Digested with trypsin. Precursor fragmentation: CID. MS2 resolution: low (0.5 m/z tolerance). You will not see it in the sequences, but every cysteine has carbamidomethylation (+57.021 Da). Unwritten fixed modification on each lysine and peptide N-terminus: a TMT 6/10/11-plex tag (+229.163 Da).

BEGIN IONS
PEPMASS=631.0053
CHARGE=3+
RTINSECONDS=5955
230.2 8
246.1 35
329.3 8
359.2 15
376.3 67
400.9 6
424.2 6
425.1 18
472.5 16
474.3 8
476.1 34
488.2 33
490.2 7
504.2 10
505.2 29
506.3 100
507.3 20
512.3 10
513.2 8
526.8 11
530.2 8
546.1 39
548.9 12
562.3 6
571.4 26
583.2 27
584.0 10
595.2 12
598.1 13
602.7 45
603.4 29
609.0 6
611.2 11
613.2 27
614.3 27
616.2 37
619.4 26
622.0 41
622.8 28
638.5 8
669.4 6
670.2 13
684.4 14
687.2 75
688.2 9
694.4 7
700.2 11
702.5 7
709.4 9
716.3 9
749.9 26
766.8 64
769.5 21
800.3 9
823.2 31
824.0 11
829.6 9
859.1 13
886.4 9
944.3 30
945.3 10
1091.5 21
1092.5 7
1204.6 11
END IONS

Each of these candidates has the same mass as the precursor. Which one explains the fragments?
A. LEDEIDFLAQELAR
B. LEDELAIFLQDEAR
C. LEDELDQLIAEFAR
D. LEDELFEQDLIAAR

Choose A, LEDEIDFLAQELAR.

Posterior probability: 0.99
Fragment ions: 246.1: y2, 359.2: y3, 400.9: y7++, 474.3: y8++, 488.2: y4, 546.1: b7++, 602.7: b8++, 616.2: y5, 638.5: b9++, 669.4: y6-H2O, 670.2: y6-NH3, 687.2: y6, 688.2: y6 M+1, 702.5: b10++, 716.3: b4, 766.8: b11++, 800.3: y7, 823.2: b12++, 859.1: b13++, 944.3: b6, 945.3: b6 M+1, 1091.5: b7, 1092.5: b7 M+1, 1204.6: b8